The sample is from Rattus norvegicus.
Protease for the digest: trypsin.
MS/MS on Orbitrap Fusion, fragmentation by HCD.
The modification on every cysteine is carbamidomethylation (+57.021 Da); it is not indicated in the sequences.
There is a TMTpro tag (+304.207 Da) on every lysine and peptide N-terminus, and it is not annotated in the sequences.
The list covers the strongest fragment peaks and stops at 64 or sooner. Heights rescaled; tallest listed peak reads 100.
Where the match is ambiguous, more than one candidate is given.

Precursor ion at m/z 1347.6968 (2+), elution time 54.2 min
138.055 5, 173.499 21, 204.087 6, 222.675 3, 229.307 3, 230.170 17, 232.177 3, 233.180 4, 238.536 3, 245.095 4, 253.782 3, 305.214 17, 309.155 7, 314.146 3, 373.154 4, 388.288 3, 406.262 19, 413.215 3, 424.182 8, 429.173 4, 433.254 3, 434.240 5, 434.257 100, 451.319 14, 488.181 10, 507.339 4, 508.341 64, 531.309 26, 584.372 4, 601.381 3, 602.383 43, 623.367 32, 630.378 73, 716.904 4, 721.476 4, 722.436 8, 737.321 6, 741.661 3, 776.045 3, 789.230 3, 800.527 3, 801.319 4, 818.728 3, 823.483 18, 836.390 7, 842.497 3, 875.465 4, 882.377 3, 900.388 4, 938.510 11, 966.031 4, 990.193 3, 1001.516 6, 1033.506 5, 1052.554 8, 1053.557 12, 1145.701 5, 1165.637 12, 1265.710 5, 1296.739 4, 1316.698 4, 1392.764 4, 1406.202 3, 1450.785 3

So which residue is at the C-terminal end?
Lysine (K).

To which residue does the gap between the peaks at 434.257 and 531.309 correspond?
The observed gap, 97.052, agrees with the residue mass of proline (P), 97.053.

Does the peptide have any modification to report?
Yes. Reportable: oxidation on M5.

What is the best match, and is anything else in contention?
EPVPM[+15.9949]QDQGQVLNDTVDGK (prob. 99%)

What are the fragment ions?
245.095 PM[+15.9949] internal
305.214 cleaved tag
314.146 QGQ internal
373.154 PM[+15.9949]Q internal
406.262 a1
413.215 QGQV internal
429.173 QDQG internal
434.257 b1
451.319 y1
488.181 PM[+15.9949]QD internal
508.341 y2
531.309 b2
602.383 a3
623.367 y3
630.378 b3
722.436 y4
823.483 y5
938.510 y6
1052.554 y7
1053.557 b7-CH4SO
1165.637 y8
1392.764 y10

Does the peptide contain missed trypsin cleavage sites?
None present.

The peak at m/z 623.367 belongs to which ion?
At m/z 623.367: y3, corresponding to the last 3 residues (DGK), charge 1+.

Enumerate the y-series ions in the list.
y1, y2, y3, y4, y5, y6, y7, y8 and y10.

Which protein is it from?
Ras GTPase-activating protein 1 (Rasa1, P50904), residues 430 to 448.